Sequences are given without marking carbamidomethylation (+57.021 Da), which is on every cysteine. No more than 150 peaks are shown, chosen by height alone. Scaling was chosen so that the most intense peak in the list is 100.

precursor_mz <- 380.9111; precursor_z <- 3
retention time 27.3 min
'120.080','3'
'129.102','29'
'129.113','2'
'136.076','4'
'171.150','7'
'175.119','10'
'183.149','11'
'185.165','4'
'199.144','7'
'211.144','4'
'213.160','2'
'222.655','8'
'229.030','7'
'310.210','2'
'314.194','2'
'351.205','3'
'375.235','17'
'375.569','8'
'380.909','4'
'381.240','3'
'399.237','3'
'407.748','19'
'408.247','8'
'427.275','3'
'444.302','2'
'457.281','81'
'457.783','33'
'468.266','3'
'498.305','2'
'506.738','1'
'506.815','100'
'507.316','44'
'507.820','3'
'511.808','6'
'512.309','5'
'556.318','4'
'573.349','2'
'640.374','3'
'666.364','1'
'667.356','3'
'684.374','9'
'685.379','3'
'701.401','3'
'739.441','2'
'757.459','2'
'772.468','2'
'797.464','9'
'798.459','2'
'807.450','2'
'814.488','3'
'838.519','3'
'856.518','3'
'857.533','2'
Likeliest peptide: KVVLQELRR
ID confidence: confident
Modifications: none
Formula: C50H93N17O13
Monoisotopic mass: 1139.7139 Da
Explained intensity: 81%
Bonds covered: 7 of 8
Termini: one end was not made by the enzyme
Fragment matches: y1 (175.119); y3 (444.302); y3 2+ (222.655); y4 (573.349); y5 (701.401); y5 2+ (351.205); y6 (814.488); y6 2+ (407.748); y7 2+ (457.281); y8 2+ (506.815); y2-NH3 (314.194); y3-NH3 (427.275); y4-NH3 (556.318); y5-NH3 (684.374); y6-NH3 (797.464); y6-NH3 2+ (399.237); y8-NH3 2+ (498.305); b2-NH3 (211.144); b3-NH3 (310.210); p-NH3 3+ (375.235); p 3+ (380.909); internal-VV-CO (171.150); internal-VL-CO (185.165); internal-VV (199.144); internal-VL (213.160); imm. R (129.113); p-NH3 3+ M+1 (375.569); p 3+ M+1 (381.240); y6 2+ M+1 (408.247); y7 2+ M+1 (457.783); y8 2+ M+1 (507.316); y8 2+ M+2 (507.820); y5-NH3 M+1 (685.379)

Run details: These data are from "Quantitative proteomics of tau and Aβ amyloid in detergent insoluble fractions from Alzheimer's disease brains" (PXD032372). Source species: Homo sapiens. The digestion used Lys-N. These are HCD spectra acquired on Orbitrap Eclipse.